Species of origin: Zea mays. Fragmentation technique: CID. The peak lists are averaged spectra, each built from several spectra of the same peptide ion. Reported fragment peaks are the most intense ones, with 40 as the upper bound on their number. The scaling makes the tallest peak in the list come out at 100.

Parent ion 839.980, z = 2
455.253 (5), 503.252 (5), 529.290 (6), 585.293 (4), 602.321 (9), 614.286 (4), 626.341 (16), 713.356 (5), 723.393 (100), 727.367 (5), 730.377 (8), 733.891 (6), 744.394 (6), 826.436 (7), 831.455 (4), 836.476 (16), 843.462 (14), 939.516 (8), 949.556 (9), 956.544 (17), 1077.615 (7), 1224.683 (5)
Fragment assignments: b(4) (455.253); internal NFQL (503.252); y(5) (529.290); b(5)-17 (585.293); b(5) (602.321); y(6) (626.341); b(6)-17 (713.356); y(7) (723.393); b(6) (730.377); y(13)(2+) (733.891); b(7)-17 (826.436); prec-17(2+) (831.455); y(8) (836.476); b(7) (843.462); b(8)-17 (939.516); y(9) (949.556); b(8) (956.544); y(10) (1077.615); y(11) (1224.683)
Suggested sequence: LVQNFQLLPPPGLDK (99%)
Modified residues: none; Elemental formula: C79H127N19O21; Calculated monoisotopic mass: 1677.9454 Da; Share of listed intensity explained: 94%; Backbone bonds with an ion: 8 of 14; Residues whose order the peaks leave open: L1-V2, Q3-N4, P11-K15